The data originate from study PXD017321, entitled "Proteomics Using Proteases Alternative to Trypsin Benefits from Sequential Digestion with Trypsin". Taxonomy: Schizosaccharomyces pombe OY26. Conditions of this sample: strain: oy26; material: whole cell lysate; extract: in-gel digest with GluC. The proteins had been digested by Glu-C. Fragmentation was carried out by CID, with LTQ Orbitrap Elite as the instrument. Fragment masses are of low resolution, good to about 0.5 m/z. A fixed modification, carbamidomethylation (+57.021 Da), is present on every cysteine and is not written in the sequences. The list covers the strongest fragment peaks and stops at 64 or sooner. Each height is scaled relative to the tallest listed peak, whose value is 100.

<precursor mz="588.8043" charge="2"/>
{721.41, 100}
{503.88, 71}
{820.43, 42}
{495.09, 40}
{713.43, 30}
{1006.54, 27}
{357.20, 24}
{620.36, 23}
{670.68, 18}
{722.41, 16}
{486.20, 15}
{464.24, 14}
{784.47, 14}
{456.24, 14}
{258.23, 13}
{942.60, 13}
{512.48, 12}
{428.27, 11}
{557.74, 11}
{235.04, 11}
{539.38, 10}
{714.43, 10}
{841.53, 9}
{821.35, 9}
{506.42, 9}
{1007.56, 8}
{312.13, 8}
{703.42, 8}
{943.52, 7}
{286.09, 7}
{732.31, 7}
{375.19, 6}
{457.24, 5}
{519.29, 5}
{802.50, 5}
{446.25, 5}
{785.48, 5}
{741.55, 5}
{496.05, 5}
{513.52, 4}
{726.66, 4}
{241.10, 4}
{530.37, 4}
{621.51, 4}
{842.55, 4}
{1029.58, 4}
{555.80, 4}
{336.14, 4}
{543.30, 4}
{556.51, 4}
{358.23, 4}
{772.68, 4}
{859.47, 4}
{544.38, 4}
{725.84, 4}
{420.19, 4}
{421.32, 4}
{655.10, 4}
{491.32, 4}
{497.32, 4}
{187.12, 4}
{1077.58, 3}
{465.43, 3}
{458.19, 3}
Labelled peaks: y(2) (235.04) | y(3) (336.14) | y(5) (464.24) | y(6) (620.36) | y(7) (721.41) | y(8) (820.43) | y(9) (1006.54) | y(9)^2 (503.88) | y(10) (1077.58) | b(3) (357.20) | b(4) (456.24) | b(6) (713.43) | b(7) (784.47) | b(8) (841.53) | b(9) (942.60) | b(10) (1029.58) | y(4)-18 (375.19) | y(5)-18 (446.25) | y(7)-18 (703.42) | y(8)-18 (802.50) | a(4) (428.27) | b(5)-18 or y(10)^2 (539.38) | b(3) iso1 (358.23) | b(4) iso1 (457.24) | y(5) iso1 (465.43) | y(6) iso1 (621.51) | b(6) iso1 (714.43) | y(7) iso1 (722.41) | b(7) iso1 (785.48) | y(8) iso1 (821.35) | b(8) iso1 (842.55) | b(9) iso1 (943.52) | y(9) iso1 (1007.56)
Potential peptides:
1. VAWVTRAGTSE, 99%
PTMs: none; Formula: C51H81N15O17; Monoisotopic mass: 1175.5935 Da; Intensity explained: 70%; Backbone bonds with an ion: 10 of 10; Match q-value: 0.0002; Protein match: Putative proline--tRNA ligase C19C7.06 (prs1, O60155); Protein positions: 292-302; Neutral mass: 1175.594 Da; Order not fixed by the main ion series: none